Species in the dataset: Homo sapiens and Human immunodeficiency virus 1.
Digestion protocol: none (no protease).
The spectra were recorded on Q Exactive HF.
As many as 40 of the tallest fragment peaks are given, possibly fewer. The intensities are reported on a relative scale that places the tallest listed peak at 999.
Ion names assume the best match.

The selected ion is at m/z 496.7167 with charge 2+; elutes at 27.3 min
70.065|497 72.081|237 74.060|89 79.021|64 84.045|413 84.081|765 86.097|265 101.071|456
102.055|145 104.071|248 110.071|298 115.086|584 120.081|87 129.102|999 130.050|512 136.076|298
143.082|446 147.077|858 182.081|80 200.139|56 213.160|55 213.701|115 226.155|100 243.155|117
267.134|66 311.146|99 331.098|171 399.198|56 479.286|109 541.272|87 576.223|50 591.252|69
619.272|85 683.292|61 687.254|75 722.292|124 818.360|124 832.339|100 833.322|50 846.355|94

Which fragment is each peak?
Q-NH3 immonium 84.05, Q immonium 101.07, H immonium 110.07, a2 115.09, y1-NH3 130.05, Y immonium 136.08, b2 143.08, y1 147.08, y5 591.25, b7 683.29, y6 722.29, a8 818.36, y7-H2O 832.34, y7-NH3 833.32, b8 846.36

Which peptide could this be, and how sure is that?
AAQMHSGYQ (prob. 99%)

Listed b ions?
b2, b7 and b8.

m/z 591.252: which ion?
m/z 591.252 is y5: the last 5 residues (HSGYQ), charge 1+.

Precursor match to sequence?
m/z (calc) = 496.7164; error = +0.7 ppm.

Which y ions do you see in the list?
y1, y5 and y6.